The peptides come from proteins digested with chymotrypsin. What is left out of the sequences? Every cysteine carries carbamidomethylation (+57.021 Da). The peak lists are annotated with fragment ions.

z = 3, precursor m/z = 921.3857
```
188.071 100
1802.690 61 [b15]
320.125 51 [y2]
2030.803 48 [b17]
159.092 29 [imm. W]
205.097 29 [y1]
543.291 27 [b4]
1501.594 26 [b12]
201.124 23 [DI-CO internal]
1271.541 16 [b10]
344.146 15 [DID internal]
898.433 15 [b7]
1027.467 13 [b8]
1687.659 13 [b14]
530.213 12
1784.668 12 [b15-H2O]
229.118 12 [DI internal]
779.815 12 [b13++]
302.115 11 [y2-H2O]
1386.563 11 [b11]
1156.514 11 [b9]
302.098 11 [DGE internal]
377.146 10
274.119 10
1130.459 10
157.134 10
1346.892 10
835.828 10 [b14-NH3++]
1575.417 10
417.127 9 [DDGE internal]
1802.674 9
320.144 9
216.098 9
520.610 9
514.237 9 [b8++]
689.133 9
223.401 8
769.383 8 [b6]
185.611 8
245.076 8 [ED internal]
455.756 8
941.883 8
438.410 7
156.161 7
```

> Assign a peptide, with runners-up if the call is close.
KREEPEEEEDDDGEDIDLDALDW - 99%